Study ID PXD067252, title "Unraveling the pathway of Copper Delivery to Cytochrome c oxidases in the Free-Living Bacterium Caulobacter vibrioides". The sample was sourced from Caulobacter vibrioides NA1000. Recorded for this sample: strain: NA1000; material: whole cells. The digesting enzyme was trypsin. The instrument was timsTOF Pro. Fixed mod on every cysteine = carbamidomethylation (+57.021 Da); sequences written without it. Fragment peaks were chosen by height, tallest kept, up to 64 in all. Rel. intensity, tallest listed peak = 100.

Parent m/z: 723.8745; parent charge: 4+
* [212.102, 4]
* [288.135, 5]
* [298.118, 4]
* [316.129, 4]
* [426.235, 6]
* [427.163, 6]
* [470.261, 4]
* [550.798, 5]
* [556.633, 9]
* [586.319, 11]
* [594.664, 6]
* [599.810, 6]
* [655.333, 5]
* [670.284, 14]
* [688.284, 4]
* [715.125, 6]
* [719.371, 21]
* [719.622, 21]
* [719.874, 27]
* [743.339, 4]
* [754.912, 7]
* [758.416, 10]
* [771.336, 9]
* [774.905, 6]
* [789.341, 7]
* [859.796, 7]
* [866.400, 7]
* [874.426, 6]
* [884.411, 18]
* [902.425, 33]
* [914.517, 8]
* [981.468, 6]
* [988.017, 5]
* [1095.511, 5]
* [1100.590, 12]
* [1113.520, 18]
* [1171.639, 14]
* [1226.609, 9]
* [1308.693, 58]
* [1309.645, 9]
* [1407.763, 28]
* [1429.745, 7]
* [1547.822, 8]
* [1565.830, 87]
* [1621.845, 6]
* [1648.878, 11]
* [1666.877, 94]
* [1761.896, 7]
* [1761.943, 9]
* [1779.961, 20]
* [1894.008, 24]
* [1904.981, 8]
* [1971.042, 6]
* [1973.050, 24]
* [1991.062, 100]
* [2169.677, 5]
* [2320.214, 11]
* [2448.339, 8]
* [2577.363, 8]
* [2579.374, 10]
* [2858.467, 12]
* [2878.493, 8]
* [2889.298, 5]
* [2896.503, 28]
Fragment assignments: y18 (1991.062), y15 (1666.877), y14 (1565.830), y11 (1308.693), b7 (902.425), y12 (1407.763), prec-NH3⁴⁺+i (719.874), y18-H2O (1973.050), y17 (1894.008), prec-H2O⁴⁺ (719.371), prec-NH3⁴⁺ (719.622), y16 (1779.961), b7-H2O (884.411), b9 (1113.520), b5-H2O (670.284), y10 (1171.639), y9 (1100.590), y21 (2320.214), y15-H2O (1648.878), y10²⁺ (586.319), y7 (758.416), b10 (1226.609), b11-H2O (1309.645), y16-H2O (1761.943), b6-H2O (771.336), y22 (2448.339), y14-H2O (1547.822), y8 (914.517), y23 (2577.363), b6 (789.341), y23³⁺ (859.796), y13²⁺ (754.912), y14-NH3²⁺ (774.905), b8-H2O (981.468), a7 (874.426), int TLPN (426.235), b3-H2O (427.163), a2 (288.135), b11-H2O²⁺ (655.333), y9²⁺ (550.798), b9-H2O (1095.511), b2 (316.129), int PN (212.102), b2-H2O (298.118)
Peptide call: EWEKDTLPNLTGTVHAWRPQGSLTR (firm, 99%)
Mods: none
Monoisotopic mass: 2891.4678 Da
Precursor mass error: +0.4 ppm
Species: Caulobacter vibrioides
Measured neutral mass: 2891.469 Da